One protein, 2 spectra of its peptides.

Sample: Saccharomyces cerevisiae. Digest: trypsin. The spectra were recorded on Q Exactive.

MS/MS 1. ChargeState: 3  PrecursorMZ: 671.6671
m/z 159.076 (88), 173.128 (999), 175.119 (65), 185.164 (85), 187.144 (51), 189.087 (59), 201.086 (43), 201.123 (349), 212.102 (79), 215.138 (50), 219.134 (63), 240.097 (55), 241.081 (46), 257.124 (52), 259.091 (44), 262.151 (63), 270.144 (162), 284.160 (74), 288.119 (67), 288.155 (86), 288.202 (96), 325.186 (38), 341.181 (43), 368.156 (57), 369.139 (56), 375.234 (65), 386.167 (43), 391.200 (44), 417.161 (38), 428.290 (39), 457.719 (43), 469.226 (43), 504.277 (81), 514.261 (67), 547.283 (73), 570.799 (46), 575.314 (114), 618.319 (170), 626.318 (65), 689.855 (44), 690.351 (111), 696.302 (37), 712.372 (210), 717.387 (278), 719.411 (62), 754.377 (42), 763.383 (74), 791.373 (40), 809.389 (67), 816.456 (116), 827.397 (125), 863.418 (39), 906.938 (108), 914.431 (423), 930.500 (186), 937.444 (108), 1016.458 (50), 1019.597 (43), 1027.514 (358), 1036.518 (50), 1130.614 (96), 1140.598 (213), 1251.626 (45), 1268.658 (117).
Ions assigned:
175.119: y1
262.151: y2
375.234: y3
504.277: y4
575.314: y5
712.372: y6
827.397: y7
914.431: y8
457.719: y8(2+)
1027.514: y9
514.261: y9(2+)
1140.598: y10
570.799: y10(2+)
1268.658: y11
763.383: y13(2+)
863.418: y15(2+)
906.938: y16(2+)
201.123: b2
288.155: b3
809.389: y7-H2O
1251.626: y11-NH3
626.318: y11-NH3(2+)
689.855: y12-H2O(2+)
690.351: y12-NH3(2+)
754.377: y13-H2O(2+)
270.144: b3-H2O
341.181: b4-H2O
173.128: a2
159.076: internal-SA
201.086: internal-AE
241.081: internal-EE-H2O
257.124: internal-QQ
259.091: internal-EE
288.119: internal-SAE
368.156: internal-EQQ-H2O
386.167: internal-EQQ
417.161: internal-SAEE
Peptide call: SLSAEEQQLLSDHAELSR (prob. 0.99)

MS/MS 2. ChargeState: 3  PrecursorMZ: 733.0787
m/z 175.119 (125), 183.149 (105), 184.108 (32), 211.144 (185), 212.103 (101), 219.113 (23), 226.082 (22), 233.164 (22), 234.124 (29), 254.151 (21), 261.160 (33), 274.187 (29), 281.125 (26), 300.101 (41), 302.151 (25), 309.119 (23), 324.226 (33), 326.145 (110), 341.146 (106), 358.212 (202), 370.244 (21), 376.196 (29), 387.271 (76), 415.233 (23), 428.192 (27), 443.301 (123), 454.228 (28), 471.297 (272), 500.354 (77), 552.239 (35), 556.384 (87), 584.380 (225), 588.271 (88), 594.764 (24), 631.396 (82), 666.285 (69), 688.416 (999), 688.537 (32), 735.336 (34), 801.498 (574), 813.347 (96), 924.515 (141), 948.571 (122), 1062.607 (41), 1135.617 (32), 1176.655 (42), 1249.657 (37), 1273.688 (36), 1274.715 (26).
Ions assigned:
175.119: y1
274.187: y2
387.271: y3
500.354: y4
631.396: y5
688.416: y6
801.498: y7
948.571: y8
1062.607: y9
1176.655: y10
211.144: b2
324.226: b3
471.297: b4
584.380: b5
924.515: b8
1135.617: b10
1249.657: b11
370.244: y3-NH3
183.149: a2
443.301: a4
556.384: a5
184.108: internal-PN-CO
212.103: internal-PN
233.164: internal-IF-CO
261.160: internal-IF
302.151: internal-IGM
326.145: internal-PNN
341.146: internal-PNE
358.212: internal-PIF
454.228: internal-LPNE
552.239: internal-PNEPN
666.285: internal-PNEPNN
Peptide call: IPIFLPNEPNNFIGMLLVR (prob. 0.99)

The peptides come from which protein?
Protein MAM3 (MAM3, Q12296).

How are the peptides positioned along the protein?
IPIFLPNEPNNFIGMLLVR (290-308), SLSAEEQQLLSDHAELSR (536-553).

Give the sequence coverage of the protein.
The coverage comes to 37 of 706 residues, or 5%.